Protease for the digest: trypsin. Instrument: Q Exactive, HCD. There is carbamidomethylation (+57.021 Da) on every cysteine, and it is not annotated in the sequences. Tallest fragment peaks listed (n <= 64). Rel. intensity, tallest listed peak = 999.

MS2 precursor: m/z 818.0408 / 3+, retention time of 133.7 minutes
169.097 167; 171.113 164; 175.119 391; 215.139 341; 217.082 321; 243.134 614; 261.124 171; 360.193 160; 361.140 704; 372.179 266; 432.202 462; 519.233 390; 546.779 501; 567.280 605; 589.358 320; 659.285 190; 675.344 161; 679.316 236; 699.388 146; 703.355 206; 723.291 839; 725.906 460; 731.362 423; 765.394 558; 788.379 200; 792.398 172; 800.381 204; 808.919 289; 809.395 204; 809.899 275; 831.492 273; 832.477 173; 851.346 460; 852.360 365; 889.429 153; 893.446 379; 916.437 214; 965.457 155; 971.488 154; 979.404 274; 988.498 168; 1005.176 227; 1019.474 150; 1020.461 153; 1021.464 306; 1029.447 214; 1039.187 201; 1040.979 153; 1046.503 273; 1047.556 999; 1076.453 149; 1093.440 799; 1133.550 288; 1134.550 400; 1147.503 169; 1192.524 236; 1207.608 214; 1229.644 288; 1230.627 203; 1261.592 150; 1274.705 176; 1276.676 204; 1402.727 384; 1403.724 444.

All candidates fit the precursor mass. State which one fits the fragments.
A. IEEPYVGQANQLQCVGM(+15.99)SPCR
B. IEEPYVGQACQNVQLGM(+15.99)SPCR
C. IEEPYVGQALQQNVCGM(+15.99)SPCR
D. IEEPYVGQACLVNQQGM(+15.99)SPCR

Pick D, IEEPYVGQACLVNQQGM(+15.99)SPCR. Matched b and y ions by option: 10 for A, 11 for B, 10 for C and 15 for D.

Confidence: 99%
Peak assignments: 175.119 -> y1, 215.139 -> a2, 243.134 -> b2, 360.193 -> internal-PYV, 372.179 -> b3, 432.202 -> y3, 519.233 -> y4, 723.291 -> y6, 731.362 -> b6, 788.379 -> b7, 851.346 -> y7, 852.360 -> y15-18^2, 916.437 -> b8, 979.404 -> y8, 1029.447 -> y9-64, 1040.979 -> y18^2, 1093.440 -> y9, 1147.503 -> b10, 1192.524 -> y10